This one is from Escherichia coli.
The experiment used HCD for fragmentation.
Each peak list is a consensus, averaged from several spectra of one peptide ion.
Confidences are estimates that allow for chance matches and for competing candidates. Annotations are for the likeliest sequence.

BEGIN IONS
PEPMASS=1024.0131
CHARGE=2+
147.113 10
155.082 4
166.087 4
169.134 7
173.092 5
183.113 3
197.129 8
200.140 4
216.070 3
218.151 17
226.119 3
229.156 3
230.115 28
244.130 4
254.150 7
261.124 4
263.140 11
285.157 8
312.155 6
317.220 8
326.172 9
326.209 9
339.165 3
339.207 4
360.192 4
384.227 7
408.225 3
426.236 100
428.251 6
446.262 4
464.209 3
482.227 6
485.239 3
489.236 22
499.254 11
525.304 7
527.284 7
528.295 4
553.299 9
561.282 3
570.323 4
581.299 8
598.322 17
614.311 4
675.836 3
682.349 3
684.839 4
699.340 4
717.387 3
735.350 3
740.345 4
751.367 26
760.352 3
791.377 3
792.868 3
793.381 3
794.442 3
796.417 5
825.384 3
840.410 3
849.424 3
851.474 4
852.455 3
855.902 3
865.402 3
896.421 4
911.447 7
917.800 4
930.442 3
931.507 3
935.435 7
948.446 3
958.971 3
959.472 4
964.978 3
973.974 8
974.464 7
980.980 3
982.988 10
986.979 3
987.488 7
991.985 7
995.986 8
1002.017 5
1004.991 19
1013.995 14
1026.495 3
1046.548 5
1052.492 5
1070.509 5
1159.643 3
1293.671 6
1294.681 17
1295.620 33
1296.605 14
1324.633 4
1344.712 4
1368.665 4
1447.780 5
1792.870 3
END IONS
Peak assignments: 147.113 (y1), 183.113 (b2-H2O), 200.140 (y2-H2O), 218.151 (y2), 312.155 (b3-H2O), 317.220 (y3), 428.251 (y4-H2O), 446.262 (y4), 561.282 (y5), 717.387 (y6), 735.350 (b13-NH3++), 760.352 (b7), 792.868 (b14-NH3++), 793.381 (b14-NH3++ iso1), 931.507 (y8), 958.971 (y17-NH3++), 959.472 (y17-NH3++ iso1), 1046.548 (y9), 1159.643 (y10), 1344.712 (y12)
Top hit: ISELSE[+43.9898]GQIDTLRDEVAK
Confidence in the match: 0.85
Alternative assignments: ISE[+43.9898]LSEGQIDTLRDEVAK, probability 0.05
The peaks do not settle the modification site.
Formula: C85H143N23O35
Intensity explained: 13%
Backbone bonds with an ion: 11 of 17
Taxon: Escherichia coli